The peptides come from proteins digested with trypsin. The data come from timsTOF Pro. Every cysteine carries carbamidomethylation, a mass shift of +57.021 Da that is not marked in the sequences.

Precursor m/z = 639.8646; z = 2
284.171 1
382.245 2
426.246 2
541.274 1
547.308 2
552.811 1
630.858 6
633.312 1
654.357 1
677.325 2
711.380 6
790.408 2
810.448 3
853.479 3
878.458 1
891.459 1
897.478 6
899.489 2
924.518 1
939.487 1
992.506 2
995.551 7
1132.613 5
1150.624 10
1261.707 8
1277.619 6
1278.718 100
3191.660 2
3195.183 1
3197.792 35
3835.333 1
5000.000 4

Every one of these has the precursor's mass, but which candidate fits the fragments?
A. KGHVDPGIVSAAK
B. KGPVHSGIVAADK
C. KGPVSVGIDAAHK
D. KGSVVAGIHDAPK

C (KGPVSVGIDAAHK).

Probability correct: 0.99
Assignments:
284.171: y2 +HK
426.246: y4 +AA
541.274: y5 +D
654.357: y6 +I
711.380: y7 +G
810.448: y8 +V
897.478: y9 +S
547.308: y11++ +PV
1150.624: y12 +G
382.245: b4
853.479: b9
924.518: b10 +A
995.551: b11 +A
1132.613: b12 +H
630.858: parent-H2O++
1278.718: parent